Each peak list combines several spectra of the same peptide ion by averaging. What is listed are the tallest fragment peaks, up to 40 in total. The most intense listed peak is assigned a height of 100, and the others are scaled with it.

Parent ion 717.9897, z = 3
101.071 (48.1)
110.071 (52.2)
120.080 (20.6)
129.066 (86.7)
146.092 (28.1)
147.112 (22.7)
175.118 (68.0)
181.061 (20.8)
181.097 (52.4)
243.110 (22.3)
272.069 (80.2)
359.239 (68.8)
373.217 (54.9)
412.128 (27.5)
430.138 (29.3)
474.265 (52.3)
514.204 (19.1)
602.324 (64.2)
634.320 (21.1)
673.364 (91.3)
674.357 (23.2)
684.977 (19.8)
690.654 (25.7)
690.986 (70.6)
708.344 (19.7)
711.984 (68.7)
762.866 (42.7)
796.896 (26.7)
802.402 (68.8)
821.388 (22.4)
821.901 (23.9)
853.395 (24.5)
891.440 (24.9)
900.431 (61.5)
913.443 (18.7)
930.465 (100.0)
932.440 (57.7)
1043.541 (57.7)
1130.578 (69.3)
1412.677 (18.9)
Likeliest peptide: QC[Carbamidomethyl]GTYQM[Oxidation]HSLQEAQDIAR
How sure: confident
Elemental formula: C87H138N28O32S2
Intensity explained: 66%
Taxon: Escherichia coli
What each peak is: a1+ 101.071 | Imm-H 110.071 | y1+ 175.118 | b2-NH3+ 272.069 | y3+ 359.239 | b4-NH3+ 430.138 | y4+ 474.265 | y5+ 602.324 | y11++ 634.320 | y6+ 673.364 | y6+ M+1 674.357 | p-H2O+++ 711.984 | y13-H2O++ 762.866 | y7+ 802.402 | y14++ 853.395 | y16-CH4SO++ 900.431 | y8-NH3+ 913.443 | y8+ 930.465 | y16++ 932.440 | y9+ 1043.541 | y10+ 1130.578

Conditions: Taxonomy: Escherichia coli. The experiment used HCD for fragmentation.